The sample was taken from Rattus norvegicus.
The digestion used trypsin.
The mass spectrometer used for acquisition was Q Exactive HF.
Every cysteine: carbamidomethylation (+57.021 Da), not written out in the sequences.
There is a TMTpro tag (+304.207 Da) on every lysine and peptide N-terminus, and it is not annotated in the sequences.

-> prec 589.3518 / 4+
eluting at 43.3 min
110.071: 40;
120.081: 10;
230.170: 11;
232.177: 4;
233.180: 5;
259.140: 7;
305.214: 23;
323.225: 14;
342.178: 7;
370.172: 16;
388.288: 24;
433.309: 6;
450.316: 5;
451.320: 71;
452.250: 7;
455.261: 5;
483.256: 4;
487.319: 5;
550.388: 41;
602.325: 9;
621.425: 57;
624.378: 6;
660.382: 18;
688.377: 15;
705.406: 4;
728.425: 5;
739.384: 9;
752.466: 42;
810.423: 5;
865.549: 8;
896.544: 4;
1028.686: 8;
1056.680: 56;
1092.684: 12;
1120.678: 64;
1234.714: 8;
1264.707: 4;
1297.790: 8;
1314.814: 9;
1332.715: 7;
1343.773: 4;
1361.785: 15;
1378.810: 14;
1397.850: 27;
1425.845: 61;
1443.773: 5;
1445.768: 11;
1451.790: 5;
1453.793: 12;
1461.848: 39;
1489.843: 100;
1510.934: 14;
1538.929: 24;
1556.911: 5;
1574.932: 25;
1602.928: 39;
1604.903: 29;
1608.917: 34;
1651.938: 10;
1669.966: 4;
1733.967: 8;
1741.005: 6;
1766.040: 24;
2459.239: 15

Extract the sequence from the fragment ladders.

The precursor ion at m/z 589.3518 carries charge 4+, so its neutral mass is 2353.378 Da.

y ladder, starting at 19.018 for water plus a proton, read from the C-terminus:
y1 451.320: +432.302 = K(+304.21)
y2 550.388: +99.068 = V
y3 621.425: +71.037 = A
y4 752.466: +131.041 = M
y5 865.549: +113.083 = L/I
y? 1234.714: +369.165 = a stretch of undetermined residues
Last y ion to MH+: 1119.67 = a stretch of undetermined residues

We read the b series from the N-terminus, starting from a proton (1.007):
b1 452.250: +451.243 = M(+15.99) with the terminal +304.21
b3 688.377: +236.127 = maybe H + V; order not shown
b4 1120.678: +432.301 = K(+304.21)
b? 1361.785: +241.107 = a stretch of undetermined residues
b? 1489.843: +128.058 = Q
b? 1602.928: +113.085 = L/I
b? 1733.967: +131.039 = M
What is left from the last b ion to MH+ less water: 602.41 = a stretch of undetermined residues

That gives M[Oxidation](236.127 Da)K(241.107 Da)QLMAVK; these steps do not settle the rest. L stands for leucine or isoleucine, which have the same mass.

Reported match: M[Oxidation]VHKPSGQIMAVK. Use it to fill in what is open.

- VH: calculated 236.127, observed 236.127
- PSG: calculated 241.106, observed 241.107
Its calculated mass is 2353.380 Da, and the precursor gives 2353.378.

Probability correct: 0.99
Fragment matches:
451.320: y1
550.388: y2
621.425: y3
752.466: y4
865.549: y5
1234.714: y9
452.250: b1
688.377: b3
1120.678: b4
1361.785: b7
1489.843: b8
1602.928: b9
1733.967: b10
433.309: y1-H2O
487.319: b2-CH4SO
624.378: b3-CH4SO
1056.680: b4-CH4SO
1297.790: b7-CH4SO
1343.773: b7-H2O
1425.845: b8-CH4SO
1538.929: b9-CH4SO
1669.966: b10-CH4SO
1741.005: b11-CH4SO
660.382: a3
1092.684: a4
1461.848: a8
1574.932: a9
370.172: int. PSGQ
483.256: int. PSGQI
110.071: imm(H)
305.214: cleaved tag